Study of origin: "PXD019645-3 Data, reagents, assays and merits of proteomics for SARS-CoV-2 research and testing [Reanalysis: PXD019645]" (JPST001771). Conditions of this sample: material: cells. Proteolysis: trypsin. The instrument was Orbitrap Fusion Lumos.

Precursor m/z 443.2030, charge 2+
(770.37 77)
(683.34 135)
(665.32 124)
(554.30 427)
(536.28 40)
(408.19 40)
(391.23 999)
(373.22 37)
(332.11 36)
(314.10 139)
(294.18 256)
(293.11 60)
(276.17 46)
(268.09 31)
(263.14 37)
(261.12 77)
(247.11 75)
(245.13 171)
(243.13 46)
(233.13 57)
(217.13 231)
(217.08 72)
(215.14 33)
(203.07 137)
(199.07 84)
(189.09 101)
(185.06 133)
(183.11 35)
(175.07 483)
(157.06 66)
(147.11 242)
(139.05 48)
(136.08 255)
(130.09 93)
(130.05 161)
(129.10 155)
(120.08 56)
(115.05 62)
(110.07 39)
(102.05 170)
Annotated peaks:
m/z 147.11: y1 +K
m/z 294.18: y2 +F
m/z 391.23: y3 +P
m/z 554.30: y4 +Y
m/z 683.34: y5 +E
m/z 770.37: y6 +S
m/z 203.07: b2 +DS
m/z 332.11: b3 +E
m/z 129.10: y1-H2O
m/z 130.09: y1-NH3
m/z 276.17: y2-H2O
m/z 373.22: y3-H2O
m/z 536.28: y4-H2O
m/z 665.32: y5-H2O
m/z 185.06: b2-H2O
m/z 314.10: b3-H2O
m/z 175.07: a2
m/z 189.09: SE-CO internal
m/z 199.07: SE-H2O internal
m/z 217.08: SE internal
m/z 217.13: PF-CO internal
m/z 233.13: YP-CO internal
m/z 245.13: PF internal
m/z 261.12: YP internal
m/z 293.11: EY internal
m/z 408.19: YPF internal
m/z 102.05: imm(E)
m/z 120.08: imm(F)
m/z 136.08: imm(Y)
Best candidate: DSEYPFK - firm
Molecular formula: C41H56N8O14
Calculated mass: 884.3916 Da
Mass error: -0.2 ppm
Intensity explained: 89%
Backbone bonds with an ion: 6 of 6
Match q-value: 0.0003
Neutral mass: 884.391 Da
Order not shown by the fragments: none